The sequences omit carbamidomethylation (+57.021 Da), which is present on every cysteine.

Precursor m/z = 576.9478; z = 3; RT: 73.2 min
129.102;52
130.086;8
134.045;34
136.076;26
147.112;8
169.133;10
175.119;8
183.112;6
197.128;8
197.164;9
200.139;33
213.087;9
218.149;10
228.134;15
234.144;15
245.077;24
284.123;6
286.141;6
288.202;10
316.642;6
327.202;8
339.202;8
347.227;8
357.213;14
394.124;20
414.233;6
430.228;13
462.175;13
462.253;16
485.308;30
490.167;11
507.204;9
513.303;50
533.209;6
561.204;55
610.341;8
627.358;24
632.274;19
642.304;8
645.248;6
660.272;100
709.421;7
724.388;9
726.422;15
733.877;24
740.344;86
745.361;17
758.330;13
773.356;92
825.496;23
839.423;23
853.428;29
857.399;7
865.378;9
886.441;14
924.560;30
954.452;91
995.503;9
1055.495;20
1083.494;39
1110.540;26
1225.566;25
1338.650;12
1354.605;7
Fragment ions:
y1 134.045
b3 357.213
b4 414.233
b5 513.303
b7 709.421
b13++ 733.877
y2-H2O 245.077
y12-H2O 1354.605
b3-H2O 339.202
b11-NH3++ 610.341
a5 485.308
Possible identities:
1. KLDGVPVIREEDDED	good, 90%
Modified residues: none
Formula: C72H117N19O30
Theoretical neutral mass: 1727.8214 Da
Precursor error: +0.1 ppm
Share of listed intensity explained: 16%
From protein: Dynein axonemal light chain 1 (MEDL_41695, A0A8S3TEB5)
Organism: Mytilus edulis
Observed mass: 1727.822 Da
Stretches of unproven order: K1-D3, P6-V7, I8-D13

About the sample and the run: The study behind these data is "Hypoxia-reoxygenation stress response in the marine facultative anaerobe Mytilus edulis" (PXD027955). The origin of the sample is Mytilus edulis. Conditions of this sample: material: digestive gland mitochondria; extract: phosphoprotein enrichment; treatment: hypoxia-reoxygenation (10 min anoxia, 15 min reoxygenation). Protease: trypsin. The instrument used was Q Exactive.